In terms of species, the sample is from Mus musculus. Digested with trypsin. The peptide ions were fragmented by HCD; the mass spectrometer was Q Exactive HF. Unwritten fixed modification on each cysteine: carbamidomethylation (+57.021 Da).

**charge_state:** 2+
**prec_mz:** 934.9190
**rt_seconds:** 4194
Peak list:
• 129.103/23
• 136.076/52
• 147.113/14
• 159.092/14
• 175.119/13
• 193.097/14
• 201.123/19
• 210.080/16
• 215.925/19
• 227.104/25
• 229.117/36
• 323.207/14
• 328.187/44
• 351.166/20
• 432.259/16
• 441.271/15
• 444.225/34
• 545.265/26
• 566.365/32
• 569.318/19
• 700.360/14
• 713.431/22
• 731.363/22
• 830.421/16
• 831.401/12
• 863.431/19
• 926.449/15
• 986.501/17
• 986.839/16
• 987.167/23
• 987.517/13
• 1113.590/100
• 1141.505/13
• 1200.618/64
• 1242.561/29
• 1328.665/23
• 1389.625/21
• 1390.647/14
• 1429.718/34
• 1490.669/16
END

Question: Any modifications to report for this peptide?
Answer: No modifications to list.

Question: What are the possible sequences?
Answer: ASGYTFTDYYMHWVK
Certainty: very high, 99%
Other candidates: n/a

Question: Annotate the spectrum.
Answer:
imm. Y 136.076
y9 1242.561
y1-H2O 129.103
y10 1389.625
y6 863.431
y4 569.318
y3 432.259
y11 1490.669
y5 700.360
imm. W 159.092
y1 147.113
y8 1141.505

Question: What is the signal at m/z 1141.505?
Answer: m/z 1141.505 is y8: the last 8 residues (DYYMHWVK), charge 1+.